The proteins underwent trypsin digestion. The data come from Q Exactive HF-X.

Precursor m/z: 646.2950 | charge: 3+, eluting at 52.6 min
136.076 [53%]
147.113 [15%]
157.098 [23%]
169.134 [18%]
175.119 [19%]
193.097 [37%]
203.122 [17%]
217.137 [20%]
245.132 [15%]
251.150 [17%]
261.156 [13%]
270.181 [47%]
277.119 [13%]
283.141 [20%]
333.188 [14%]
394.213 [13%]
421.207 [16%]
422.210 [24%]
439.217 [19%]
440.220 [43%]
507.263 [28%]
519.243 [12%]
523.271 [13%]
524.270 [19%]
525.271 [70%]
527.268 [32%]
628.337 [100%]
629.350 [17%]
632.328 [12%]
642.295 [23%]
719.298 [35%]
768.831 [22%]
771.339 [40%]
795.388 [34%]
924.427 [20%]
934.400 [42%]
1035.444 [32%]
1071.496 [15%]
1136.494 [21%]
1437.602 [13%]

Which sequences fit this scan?
GVLMVGN(deam)ETTYEDGHGTR
How sure: 95%

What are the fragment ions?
[(175.119, "y1+ +R"), (333.188, "y3+ +GT"), (527.268, "y5+ +GH"), (642.295, "y6+ +D"), (771.339, "y7+ +E"), (934.400, "y8+ +Y"), (1035.444, "y9+ +T"), (1136.494, "y10+ +T"), (719.298, "y13++ +GN(deam)E"), (768.831, "y14++ +V"), (157.098, "b2+ +GV"), (270.181, "b3+ +L"), (136.076, "imm. Y")]